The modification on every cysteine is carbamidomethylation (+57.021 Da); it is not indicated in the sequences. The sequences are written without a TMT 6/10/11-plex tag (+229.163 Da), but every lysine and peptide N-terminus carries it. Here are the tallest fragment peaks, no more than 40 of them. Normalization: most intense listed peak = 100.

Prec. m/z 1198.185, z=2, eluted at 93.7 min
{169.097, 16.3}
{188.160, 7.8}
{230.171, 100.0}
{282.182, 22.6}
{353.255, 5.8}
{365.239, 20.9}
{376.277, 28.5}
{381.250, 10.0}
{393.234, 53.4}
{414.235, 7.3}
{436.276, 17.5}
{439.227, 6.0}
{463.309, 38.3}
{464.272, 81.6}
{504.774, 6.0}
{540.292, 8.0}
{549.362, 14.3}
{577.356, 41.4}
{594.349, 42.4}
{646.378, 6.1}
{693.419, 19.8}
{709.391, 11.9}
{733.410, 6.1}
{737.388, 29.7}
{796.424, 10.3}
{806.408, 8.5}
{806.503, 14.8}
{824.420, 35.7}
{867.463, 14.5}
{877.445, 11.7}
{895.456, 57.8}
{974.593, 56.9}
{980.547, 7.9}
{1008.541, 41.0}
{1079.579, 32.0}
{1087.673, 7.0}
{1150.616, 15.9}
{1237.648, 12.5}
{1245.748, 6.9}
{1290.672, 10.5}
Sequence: YAICSALAASALPALVMSK (0.99)
Elemental formula: C102[13C]8H185N23[15N]2O29S2; Theoretical neutral mass: 2394.3421 Da; Cleavages seen: 17 of 18; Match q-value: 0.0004; Measured neutral mass: 2394.355 Da; Residues the ladder does not order: P13-A14
Peak assignments:
376.28,y1
463.31,y2
594.35,y3
693.42,y4
806.50,y5
974.59,y7
1087.67,y8
1245.75,y10
393.23,b1
464.27,b2
577.36,b3
737.39,b4
824.42,b5
895.46,b6
1008.54,b7
1079.58,b8
1150.62,b9
1237.65,b10
806.41,b5-H2O
877.45,b6-H2O
1290.67,b11-H2O
365.24,a1
436.28,a2
549.36,a3
709.39,a4
796.42,a5
867.46,a6
980.55,a7
169.10,int. PA
282.18,int. ALP
381.25,int. PALV
230.17,cleaved tag

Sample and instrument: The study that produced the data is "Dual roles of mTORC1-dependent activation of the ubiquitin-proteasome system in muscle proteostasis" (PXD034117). The sample is from Mus musculus. Recorded for this sample: material: skeletal muscle. Peptides were generated by digestion with trypsin. For these measurements the instrument was Q Exactive HF.